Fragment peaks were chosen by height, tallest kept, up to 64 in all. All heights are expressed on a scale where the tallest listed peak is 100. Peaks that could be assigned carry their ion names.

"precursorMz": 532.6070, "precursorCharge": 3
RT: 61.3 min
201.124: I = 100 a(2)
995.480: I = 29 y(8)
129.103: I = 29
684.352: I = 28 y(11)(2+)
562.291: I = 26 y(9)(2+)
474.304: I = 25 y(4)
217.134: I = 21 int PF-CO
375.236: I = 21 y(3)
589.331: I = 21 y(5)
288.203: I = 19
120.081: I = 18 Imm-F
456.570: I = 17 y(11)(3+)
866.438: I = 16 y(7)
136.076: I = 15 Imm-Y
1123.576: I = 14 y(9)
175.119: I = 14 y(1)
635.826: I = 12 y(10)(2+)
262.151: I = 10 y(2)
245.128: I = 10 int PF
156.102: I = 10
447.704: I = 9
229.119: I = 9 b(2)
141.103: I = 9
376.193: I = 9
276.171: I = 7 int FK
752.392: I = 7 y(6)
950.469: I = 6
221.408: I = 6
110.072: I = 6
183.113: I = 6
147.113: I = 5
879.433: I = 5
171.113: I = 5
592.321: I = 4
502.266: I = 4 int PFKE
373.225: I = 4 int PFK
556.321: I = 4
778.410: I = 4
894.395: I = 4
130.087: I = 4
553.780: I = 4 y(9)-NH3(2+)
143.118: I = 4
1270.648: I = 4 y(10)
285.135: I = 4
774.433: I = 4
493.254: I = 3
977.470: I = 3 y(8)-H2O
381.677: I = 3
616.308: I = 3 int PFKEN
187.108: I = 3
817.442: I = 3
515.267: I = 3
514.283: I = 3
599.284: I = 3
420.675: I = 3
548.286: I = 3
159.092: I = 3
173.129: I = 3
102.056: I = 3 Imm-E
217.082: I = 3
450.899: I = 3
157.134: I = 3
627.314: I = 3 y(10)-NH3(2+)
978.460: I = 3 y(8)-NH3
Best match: DIPFKENYDVLSR - 0.99
Chemical formula: C72H110N18O23
Calculated mass: 1594.7991 Da
Matched intensity: 70%
Measured neutral mass: 1594.799 Da
Residues whose order the peaks leave open: D1-I2

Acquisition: The sample comes from Homo sapiens. Proteolysis was carried out with trypsin. Dissociation method: HCD.